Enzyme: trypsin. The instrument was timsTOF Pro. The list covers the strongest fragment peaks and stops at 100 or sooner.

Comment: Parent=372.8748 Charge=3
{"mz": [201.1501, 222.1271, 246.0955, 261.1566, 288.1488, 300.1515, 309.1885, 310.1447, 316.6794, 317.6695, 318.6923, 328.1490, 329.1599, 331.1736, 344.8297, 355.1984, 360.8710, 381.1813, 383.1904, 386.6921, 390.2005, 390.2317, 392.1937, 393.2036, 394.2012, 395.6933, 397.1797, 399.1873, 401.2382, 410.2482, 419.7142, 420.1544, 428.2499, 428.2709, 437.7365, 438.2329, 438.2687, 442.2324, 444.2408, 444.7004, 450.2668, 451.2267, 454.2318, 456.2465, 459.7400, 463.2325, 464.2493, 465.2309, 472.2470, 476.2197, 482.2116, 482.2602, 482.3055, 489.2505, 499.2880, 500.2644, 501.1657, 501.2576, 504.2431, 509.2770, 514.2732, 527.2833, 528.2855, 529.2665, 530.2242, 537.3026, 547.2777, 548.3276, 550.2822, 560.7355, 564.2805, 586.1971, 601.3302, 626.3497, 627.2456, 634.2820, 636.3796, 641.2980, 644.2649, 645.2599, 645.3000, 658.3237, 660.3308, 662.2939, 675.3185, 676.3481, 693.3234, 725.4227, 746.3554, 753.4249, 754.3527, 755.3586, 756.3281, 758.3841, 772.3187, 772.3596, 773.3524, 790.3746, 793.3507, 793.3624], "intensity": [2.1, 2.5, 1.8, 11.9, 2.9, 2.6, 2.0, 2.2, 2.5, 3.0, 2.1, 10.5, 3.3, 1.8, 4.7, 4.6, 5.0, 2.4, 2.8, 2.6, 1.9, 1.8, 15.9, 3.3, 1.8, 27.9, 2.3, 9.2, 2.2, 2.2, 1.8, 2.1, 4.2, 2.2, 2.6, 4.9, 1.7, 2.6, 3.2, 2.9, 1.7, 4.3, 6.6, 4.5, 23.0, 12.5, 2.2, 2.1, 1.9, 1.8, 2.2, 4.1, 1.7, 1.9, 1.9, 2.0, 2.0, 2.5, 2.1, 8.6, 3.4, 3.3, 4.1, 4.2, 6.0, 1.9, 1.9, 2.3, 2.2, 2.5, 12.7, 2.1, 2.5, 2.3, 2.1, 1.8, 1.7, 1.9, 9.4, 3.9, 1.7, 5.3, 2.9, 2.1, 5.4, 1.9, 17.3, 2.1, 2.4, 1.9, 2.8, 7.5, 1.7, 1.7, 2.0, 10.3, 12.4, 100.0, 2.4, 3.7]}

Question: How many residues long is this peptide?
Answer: Length: 10 residues.

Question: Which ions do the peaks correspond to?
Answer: 261.16: y2 +NK | 392.19: y3 +M | 463.23: y4 +A | 564.28: y5 +T | 693.32: y6 +E | 790.37: y7 +P | 395.69: y7²⁺ | 459.74: y8²⁺ +K | 509.28: y9²⁺ +V | 725.42: b7 | 675.32: y6-H2O | 772.36: y7-H2O | 773.35: y7-NH3 | 386.69: y7-H2O²⁺ | 451.23: y8-NH3²⁺ | 500.26: y9-H2O²⁺ | 636.38: b6-H2O | 318.69: b6-H2O²⁺ | 328.15: int. PET | 355.20: int. KPE | 399.19: int. PETA | 456.25: int. KPET | 530.22: int. PETAM

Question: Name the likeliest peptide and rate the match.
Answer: VVKPETAMNK [99%]

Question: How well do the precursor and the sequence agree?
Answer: The theoretical value, m/z 372.8742, yields a relative error of +1.5 ppm.

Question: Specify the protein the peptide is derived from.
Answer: Ribosome-associated translation inhibitor RaiA (raiA, A0A5C6KYZ4), residues 43 to 52.

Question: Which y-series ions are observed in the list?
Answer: y2, y3, y4, y5, y6, y7, y8 and y9.